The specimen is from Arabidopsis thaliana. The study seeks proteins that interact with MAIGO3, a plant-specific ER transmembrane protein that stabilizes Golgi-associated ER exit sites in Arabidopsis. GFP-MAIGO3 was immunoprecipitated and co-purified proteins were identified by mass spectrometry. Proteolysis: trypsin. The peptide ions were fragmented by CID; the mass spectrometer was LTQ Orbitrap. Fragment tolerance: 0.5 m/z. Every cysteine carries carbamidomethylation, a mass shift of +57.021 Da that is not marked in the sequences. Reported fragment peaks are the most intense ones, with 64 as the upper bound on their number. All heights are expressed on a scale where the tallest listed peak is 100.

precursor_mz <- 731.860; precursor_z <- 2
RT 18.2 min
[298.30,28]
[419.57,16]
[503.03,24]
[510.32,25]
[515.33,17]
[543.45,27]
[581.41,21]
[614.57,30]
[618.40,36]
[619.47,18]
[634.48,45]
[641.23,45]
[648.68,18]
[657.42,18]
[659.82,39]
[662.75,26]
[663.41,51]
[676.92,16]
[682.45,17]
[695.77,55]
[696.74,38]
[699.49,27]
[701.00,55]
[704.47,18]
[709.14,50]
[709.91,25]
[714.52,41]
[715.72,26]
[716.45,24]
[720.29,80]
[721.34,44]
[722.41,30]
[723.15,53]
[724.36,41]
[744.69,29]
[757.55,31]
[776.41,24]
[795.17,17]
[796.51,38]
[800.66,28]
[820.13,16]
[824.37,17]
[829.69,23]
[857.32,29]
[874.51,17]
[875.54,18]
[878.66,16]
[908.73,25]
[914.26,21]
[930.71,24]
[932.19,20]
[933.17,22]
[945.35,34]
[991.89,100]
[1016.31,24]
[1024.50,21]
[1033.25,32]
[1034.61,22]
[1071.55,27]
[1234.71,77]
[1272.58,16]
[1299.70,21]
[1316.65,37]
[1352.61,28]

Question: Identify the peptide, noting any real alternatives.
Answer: VESLEELCQDLK (prob. 99%)

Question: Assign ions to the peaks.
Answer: 298.30 (b3-H2O) | 663.41 (y5) | 682.45 (y11++) | 723.15 (precursor-H2O++) | 776.41 (y6) | 800.66 (b7) | 1034.61 (y8) | 1071.55 (b9-NH3) | 1234.71 (y10) | 1299.70 (b11-NH3) | 1316.65 (b11)

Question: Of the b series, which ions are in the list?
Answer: b7 and b11.